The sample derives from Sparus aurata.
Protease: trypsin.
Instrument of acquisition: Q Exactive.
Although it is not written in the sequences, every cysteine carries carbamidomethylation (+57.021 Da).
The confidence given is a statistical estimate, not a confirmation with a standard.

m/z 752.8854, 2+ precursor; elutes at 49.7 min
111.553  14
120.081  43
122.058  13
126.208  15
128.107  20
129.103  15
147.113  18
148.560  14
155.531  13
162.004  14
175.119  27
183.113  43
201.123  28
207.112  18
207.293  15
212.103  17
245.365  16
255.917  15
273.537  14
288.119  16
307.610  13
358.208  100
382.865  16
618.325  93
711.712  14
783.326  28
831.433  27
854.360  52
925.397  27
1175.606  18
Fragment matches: y1-H2O at 129.103 | y1 at 147.113 | b2-H2O at 183.113 | b2 at 201.123 | int(PN) at 212.103 | int(TEG) at 288.119 | y3 at 358.208 | y5 at 618.325 | y7 at 831.433 | y11 at 1175.606
Call: VTEGTSVNVPYPNK (0.90)
Chemical formula: C66H105N17O23; Monoisotopic mass: 1503.7569 Da; Mass error: -0.4 ppm; Protein match: MHC class II alpha antigen (Spau-DAA, C0LMM8); Location: 32-45; Order not shown by the fragments: V1-T2, G4-V7, N8-V9, P10-Y11, P12-N13